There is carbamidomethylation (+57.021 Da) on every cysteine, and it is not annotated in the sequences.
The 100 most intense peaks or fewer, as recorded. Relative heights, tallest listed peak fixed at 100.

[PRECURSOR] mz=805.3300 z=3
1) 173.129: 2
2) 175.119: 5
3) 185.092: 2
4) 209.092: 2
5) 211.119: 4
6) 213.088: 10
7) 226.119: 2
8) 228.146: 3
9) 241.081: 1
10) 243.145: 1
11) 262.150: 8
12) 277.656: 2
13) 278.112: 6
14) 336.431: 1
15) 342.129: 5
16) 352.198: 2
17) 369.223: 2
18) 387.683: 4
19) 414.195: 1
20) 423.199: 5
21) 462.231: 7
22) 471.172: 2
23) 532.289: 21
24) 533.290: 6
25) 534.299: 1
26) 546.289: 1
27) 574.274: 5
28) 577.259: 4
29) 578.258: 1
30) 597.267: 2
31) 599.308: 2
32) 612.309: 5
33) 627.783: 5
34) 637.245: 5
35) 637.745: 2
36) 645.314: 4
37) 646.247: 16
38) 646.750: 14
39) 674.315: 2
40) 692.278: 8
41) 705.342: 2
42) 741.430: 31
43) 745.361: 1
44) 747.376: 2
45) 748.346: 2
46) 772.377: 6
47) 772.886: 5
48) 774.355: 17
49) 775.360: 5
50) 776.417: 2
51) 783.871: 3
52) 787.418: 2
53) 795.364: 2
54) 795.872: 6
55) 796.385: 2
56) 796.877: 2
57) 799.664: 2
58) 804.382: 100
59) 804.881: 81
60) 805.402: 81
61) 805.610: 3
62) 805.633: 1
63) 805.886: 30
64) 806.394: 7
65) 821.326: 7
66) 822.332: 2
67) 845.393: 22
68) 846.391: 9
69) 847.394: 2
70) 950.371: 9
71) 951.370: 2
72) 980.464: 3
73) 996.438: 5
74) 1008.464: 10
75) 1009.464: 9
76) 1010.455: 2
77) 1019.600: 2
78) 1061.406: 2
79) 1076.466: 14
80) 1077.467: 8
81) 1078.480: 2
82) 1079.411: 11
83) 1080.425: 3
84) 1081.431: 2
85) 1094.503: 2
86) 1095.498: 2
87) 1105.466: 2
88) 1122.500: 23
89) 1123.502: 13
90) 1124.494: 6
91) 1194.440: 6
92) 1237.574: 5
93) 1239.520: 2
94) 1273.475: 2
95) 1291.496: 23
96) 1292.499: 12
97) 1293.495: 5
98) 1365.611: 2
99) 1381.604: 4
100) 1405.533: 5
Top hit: RASVCAEAYNPDEEEDDAESR isolated at M+1, 90%
Modified residues: only the fixed ones
Matched intensity: 40%
From protein: cAMP-dependent protein kinase type II-beta regulatory subunit (PRKAR2B, P31323)
Organism: Homo sapiens
Residues whose order the peaks leave open: R1-A2, S3-C5, A18-E19
Peak identities: 175.119 [y1], 262.150 [y2], 462.231 [y4], 577.259 [y5], 692.278 [y6], 821.326 [y7], 950.371 [y8], 1079.411 [y9], 1194.440 [y10], 1291.496 [y11], 646.247 [y11²⁺], 1405.533 [y12], 228.146 [b2], 574.274 [b5], 645.314 [b6], 774.355 [b7], 387.683 [b7²⁺], 845.393 [b8], 423.199 [b8²⁺], 1008.464 [b9], 1122.500 [b10], 1061.406 [y9-H2O], 1273.475 [y11-H2O], 637.245 [y11-H2O²⁺], 211.119 [b2-NH3], 414.195 [b8-H2O²⁺], 1105.466 [b10-NH3], 980.464 [a9], 1094.503 [a10], 185.092 [internal PD-CO], 213.088 [internal PD], 278.112 [internal YN], 342.129 [internal PDE], 471.172 [internal PDEE], 578.258 [y5 M+1], 637.745 [y11-H2O²⁺ M+1], 646.750 [y11²⁺ M+1], 775.360 [b7 M+1], 822.332 [y7 M+1], 846.391 [b8 M+1], 847.394 [b8 M+2], 951.370 [y8 M+1], 1009.464 [b9 M+1], 1095.498 [a10 M+1], 1123.502 [b10 M+1], 1292.499 [y11 M+1], 1293.495 [y11 M+2]

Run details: Species of origin: Homo sapiens. Proteolytic enzyme: trypsin. These are HCD spectra.